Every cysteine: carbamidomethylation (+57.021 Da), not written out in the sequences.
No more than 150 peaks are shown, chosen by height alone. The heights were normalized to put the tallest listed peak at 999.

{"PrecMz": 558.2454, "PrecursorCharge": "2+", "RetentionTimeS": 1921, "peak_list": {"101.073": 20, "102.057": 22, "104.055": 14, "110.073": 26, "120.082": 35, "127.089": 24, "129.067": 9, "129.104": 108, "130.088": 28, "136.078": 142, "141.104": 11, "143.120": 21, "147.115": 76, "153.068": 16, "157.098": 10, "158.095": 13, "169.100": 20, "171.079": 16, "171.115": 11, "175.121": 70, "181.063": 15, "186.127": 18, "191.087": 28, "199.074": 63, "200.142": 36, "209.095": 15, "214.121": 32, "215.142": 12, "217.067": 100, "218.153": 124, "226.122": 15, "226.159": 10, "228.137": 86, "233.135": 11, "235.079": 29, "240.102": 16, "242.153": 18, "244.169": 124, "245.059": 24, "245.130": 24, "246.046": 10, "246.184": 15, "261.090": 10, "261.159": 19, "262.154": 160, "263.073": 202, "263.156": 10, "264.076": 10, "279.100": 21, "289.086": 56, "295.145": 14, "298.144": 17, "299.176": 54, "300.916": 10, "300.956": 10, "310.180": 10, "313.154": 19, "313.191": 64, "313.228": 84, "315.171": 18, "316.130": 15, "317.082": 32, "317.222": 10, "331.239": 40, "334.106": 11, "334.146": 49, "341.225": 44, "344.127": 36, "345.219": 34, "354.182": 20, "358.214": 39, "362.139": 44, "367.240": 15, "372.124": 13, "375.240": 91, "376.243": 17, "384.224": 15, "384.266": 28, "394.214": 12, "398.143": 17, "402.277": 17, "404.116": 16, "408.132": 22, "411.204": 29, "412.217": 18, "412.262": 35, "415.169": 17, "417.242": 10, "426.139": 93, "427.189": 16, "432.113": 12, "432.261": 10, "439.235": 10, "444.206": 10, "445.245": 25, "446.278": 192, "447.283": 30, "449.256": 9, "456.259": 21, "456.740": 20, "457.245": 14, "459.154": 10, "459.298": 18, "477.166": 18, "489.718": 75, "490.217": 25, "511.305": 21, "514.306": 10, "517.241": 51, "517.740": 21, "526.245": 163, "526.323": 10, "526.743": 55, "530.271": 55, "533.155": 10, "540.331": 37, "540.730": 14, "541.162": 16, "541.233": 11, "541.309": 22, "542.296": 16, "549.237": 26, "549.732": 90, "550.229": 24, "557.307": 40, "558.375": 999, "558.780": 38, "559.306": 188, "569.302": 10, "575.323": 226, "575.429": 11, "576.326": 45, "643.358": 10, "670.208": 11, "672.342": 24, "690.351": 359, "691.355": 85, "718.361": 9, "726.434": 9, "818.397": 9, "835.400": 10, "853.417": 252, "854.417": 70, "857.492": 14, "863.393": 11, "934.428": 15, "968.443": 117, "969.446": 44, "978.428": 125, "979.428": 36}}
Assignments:
102.057: imm E
104.055: imm M
136.078: imm Y
158.095: y1-NH3
175.121: y1
199.074: b2-CH4SO
235.079: a2
245.059: b2-H2O
245.130: y2-NH3
262.154: y2
263.073: b2
263.156: y2 iso1
264.076: b2 iso1
279.100: internal-DY
358.214: y3-NH3
362.139: b3-CH4SO
375.240: y3
376.243: y3 iso1
398.143: a3
408.132: b3-H2O
426.139: b3
446.278: y4
447.283: y4 iso1
477.166: b4-CH4SO
526.245: prec-CH4SO^2
526.743: prec-CH4SO^2 iso1
541.162: b4
549.237: prec-H2O^2
549.732: prec-NH3^2
550.229: prec-NH3^2 iso1
575.323: y5
576.326: y5 iso1
670.208: b5
672.342: y6-H2O
690.351: y6
691.355: y6 iso1
835.400: y7-H2O
853.417: y7
854.417: y7 iso1
968.443: y8
969.446: y8 iso1
Top candidate: M(+15.99)DYDEAISR
Assignment confidence: 99%
Chemical formula: C45H70N12O19S
Calculated mass: 1114.4601 Da
Error: +14.5 ppm
Bond coverage: 8 of 8
Protein: Aspartate--tRNA(Asp/Asn) ligase (aspS, A0AAW9K0X2)
Protein positions: 276-284

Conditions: Experimental condition: material: bacterial cells; medium: meat simulation medium; time: exponential growth phase. Digestion was done with trypsin. Recorded with HCD fragmentation (instrument: Q Exactive HF-X).